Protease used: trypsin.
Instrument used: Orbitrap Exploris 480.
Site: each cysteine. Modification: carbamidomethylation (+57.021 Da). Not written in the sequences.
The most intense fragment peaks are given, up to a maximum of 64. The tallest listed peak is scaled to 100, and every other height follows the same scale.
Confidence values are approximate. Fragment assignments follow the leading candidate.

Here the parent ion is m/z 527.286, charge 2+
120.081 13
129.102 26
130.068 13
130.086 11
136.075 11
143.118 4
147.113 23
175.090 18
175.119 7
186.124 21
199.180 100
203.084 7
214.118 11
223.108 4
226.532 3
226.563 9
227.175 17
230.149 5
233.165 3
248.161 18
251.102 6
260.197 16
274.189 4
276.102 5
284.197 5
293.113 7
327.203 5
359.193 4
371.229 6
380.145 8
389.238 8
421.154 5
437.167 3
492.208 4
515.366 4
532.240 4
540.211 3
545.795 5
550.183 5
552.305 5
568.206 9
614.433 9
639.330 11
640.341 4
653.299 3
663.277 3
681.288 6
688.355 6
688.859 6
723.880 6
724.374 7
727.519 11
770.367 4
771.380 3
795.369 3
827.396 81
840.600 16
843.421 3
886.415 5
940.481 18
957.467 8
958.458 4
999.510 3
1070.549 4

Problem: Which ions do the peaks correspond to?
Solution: y1 147.113, y2 260.197, y3 389.238, y4 552.305, y5 639.330, y6 770.367, y7 827.396, y8 940.481, b2 227.175, b3 284.197, y1-H2O 129.102, y1-NH3 130.086, y3-H2O 371.229, a2 199.180, int. SY-CO 223.108, int. SY 251.102, int. GMS 276.102, int. YE 293.113, int. SYE 380.145, imm(Y) 136.075

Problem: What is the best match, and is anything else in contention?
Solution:
  IIGMSYEIK | confident